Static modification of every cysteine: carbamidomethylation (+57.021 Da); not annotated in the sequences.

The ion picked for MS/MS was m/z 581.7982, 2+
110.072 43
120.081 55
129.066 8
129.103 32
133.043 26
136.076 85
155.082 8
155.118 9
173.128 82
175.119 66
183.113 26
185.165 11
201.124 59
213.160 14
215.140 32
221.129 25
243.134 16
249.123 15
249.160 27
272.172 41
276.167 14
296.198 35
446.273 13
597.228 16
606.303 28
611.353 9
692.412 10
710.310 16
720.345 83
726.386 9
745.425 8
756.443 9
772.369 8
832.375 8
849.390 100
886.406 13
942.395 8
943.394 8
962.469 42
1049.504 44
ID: LSLENCGLTR
Confidence in the match: 99%
Mods: only the fixed ones; Calculated monoisotopic mass: 1161.5812 Da; Error: +0.5 ppm; Matched intensity: 57%; Cleavages seen: 8 of 9; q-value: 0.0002; Protein match: Inter-alpha-trypsin inhibitor heavy chain H5 (ITIH5, Q86UX2); Position in protein: 450-459; Species: Homo sapiens; Measured neutral mass: 1161.582 Da; Residues whose order the peaks leave open: G7-L8
Peak identities:
ion	m/z
Imm-C(cam)	133.043
a2	173.128
y1	175.119
b2-18	183.113
b2	201.124
internal LT	215.140
internal LE	243.134
y2	276.167
b3-18	296.198
y4	446.273
y5	606.303
y6	720.345
y7	849.390
y8	962.469
y9	1049.504

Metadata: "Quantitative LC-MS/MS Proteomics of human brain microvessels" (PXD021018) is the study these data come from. The specimen is from Homo sapiens. The sample: material: brain microvessels; extract: tryptic peptides (FASP). Protein digestion was performed with trypsin. Instrument: Q Exactive HF; fragmentation: HCD.